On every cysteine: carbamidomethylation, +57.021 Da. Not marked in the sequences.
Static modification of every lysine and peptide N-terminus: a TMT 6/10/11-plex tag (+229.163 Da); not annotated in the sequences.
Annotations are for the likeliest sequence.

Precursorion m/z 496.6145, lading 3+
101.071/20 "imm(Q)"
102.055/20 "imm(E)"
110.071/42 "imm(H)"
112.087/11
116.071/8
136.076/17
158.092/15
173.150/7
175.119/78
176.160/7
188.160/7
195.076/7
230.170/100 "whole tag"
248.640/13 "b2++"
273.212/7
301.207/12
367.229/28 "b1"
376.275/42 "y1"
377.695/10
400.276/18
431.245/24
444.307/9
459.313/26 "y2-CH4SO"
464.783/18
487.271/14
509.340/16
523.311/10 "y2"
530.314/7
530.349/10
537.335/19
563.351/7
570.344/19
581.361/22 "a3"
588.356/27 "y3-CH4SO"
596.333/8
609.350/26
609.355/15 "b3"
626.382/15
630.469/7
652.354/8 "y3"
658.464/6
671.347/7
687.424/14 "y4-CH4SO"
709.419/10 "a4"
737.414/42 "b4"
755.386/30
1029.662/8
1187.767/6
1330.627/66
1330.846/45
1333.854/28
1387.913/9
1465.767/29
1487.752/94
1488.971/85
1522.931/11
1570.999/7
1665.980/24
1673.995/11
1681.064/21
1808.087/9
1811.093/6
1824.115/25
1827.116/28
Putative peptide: HELQVEM[+15.9949]K (prob. 99%)
Mods: oxidation on M7
Share of listed intensity explained: 31%
Backbone bonds with an ion: 7 of 7
Protein match: Protein diaphanous homolog 1 (DIAPH1, O60610)
Location: 496-503
Taxon: Homo sapiens
Stretches of unproven order: none

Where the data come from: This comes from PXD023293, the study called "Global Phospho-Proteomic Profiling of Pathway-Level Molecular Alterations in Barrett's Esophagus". The specimen is from Homo sapiens. Experimental condition: material: esophageal biopsy; multiplexed: Barrett's esophagus, paired adjacent normal and non-Barrett's control biopsies. Proteolysis: trypsin. The data come from Q Exactive HF-X. Note that fragments of known charge are reported as if singly charged.